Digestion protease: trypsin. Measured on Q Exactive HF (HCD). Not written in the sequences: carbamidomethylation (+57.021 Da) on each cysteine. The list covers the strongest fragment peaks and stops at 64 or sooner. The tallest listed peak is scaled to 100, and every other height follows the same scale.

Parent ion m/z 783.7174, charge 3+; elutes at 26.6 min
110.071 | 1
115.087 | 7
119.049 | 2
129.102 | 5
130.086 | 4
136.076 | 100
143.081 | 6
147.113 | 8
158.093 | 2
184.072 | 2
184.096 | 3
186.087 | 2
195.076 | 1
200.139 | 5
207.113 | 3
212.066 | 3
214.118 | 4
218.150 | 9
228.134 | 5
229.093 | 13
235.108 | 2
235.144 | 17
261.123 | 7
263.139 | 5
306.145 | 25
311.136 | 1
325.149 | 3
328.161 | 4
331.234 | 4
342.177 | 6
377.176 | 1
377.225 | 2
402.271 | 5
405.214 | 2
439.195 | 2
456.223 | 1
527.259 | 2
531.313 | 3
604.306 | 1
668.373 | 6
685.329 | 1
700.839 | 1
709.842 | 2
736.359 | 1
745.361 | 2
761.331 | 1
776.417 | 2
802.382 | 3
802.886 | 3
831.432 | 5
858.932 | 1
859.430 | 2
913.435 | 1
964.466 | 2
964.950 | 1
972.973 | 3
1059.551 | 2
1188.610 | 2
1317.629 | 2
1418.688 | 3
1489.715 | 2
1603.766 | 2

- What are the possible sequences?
  AAYVNNLNATEEK[Succinyl]YHEALAK
Certainty: 90%

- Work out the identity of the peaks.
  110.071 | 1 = Imm-H
115.087 | 7 = a2
119.049 | 2 = unassigned
129.102 | 5 = y1-H2O
130.086 | 4 = y1-NH3
136.076 | 100 = Imm-Y
143.081 | 6 = b2
147.113 | 8 = y1
158.093 | 2 = int(NA-CO)
184.072 | 2 = unassigned
184.096 | 3 = unassigned
186.087 | 2 = int(NA)
195.076 | 1 = unassigned
200.139 | 5 = y2-H2O
207.113 | 3 = int(AY-CO)
212.066 | 3 = unassigned
214.118 | 4 = int(VN)
218.150 | 9 = y2
228.134 | 5 = int(NL)
229.093 | 13 = int(NN)
235.108 | 2 = int(AY)
235.144 | 17 = int(YV-CO)
261.123 | 7 = unassigned
263.139 | 5 = int(YV)
306.145 | 25 = b3
311.136 | 1 = unassigned
325.149 | 3 = unassigned
328.161 | 4 = int(VNN)
331.234 | 4 = y3
342.177 | 6 = int(NNL)
377.176 | 1 = unassigned
377.225 | 2 = unassigned
402.271 | 5 = y4
405.214 | 2 = b4
439.195 | 2 = unassigned
456.223 | 1 = int(NNLN)
527.259 | 2 = unassigned
531.313 | 3 = y5
604.306 | 1 = unassigned
668.373 | 6 = y6
685.329 | 1 = unassigned
700.839 | 1 = y11-H2O 2+
709.842 | 2 = y11 2+
736.359 | 1 = y12-H2O 2+
745.361 | 2 = y12 2+
761.331 | 1 = unassigned
776.417 | 2 = unassigned
802.382 | 3 = y13 2+
802.886 | 3 = y13 2+ iso1
831.432 | 5 = y7
858.932 | 1 = y14 2+
859.430 | 2 = y14 2+ iso1
913.435 | 1 = unassigned
964.466 | 2 = y16-NH3 2+
964.950 | 1 = unassigned
972.973 | 3 = y16 2+
1059.551 | 2 = y8
1188.610 | 2 = unassigned
1317.629 | 2 = y10
1418.688 | 3 = y11
1489.715 | 2 = y12
1603.766 | 2 = y13